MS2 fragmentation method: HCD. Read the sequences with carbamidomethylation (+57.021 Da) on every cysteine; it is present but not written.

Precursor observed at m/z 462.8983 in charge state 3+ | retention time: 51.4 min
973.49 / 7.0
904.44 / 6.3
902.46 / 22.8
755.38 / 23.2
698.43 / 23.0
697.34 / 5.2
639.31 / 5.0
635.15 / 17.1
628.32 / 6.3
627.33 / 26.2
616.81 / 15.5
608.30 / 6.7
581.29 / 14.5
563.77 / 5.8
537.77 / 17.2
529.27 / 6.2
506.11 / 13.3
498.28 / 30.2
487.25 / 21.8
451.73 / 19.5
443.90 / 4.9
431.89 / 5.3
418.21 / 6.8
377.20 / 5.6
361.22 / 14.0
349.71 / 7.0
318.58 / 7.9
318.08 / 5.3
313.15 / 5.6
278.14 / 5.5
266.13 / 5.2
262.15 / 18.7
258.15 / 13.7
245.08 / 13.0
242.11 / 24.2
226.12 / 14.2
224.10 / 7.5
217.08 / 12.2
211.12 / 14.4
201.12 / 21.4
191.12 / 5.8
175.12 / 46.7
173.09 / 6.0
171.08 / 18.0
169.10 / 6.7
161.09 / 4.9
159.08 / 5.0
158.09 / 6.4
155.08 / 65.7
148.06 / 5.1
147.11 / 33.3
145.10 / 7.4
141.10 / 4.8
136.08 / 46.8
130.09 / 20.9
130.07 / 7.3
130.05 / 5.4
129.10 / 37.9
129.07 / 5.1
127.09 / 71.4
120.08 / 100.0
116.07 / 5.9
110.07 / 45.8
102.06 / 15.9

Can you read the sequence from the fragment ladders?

For precursor m/z 462.8983 and charge 3+: neutral mass 1385.673 Da.

With water plus a proton (19.018) as the starting point, the y ladder from the C-terminus reads:
y1 175.12: +156.10 = R
y2 262.15: +87.03 = S
y3 361.22: +99.07 = V
y4 498.28: +137.06 = H
y5 627.33: +129.05 = E
y6 755.38: +128.05 = Q
y7 902.46: +147.08 = F
y8 973.49: +71.03 = A
Taking the last y ion from MH+ leaves 413.19 = an open gap

b ladder (N-terminus first), start = proton (1.007):
b2 155.08: +154.07 = perhaps G + P (order unknown)
b3 226.12: +71.04 = A
b4 313.15: +87.03 = S

The complement of y 973.49 lies 101.05 from b 313.15: T

These steps get as far as [154.07]ASTAFQEHVSR, leaving the gaps open.

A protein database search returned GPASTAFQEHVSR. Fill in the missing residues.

154.07: GP, 154.074 by calculation
Peptide mass: 1385.669 Da (calculated).

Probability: 0.99
Peaks accounted for: 102.06 is immonium E; 110.07 is immonium H; 120.08 is immonium F; 127.09 is a2; 141.10 is int(PA-CO); 145.10 is int(TA-CO); 155.08 is b2; 158.09 is y1-NH3; 159.08 is int(AS); 169.10 is int(PA); 173.09 is int(TA); 175.12 is y1; 226.12 is b3; 262.15 is y2; 313.15 is b4; 361.22 is y3; 451.73 is y7++; 487.25 is y8++; 498.28 is y4; 537.77 is y9++; 581.29 is y10++; 608.30 is y11-NH3++; 616.81 is y11++; 627.33 is y5; 755.38 is y6; 902.46 is y7; 973.49 is y8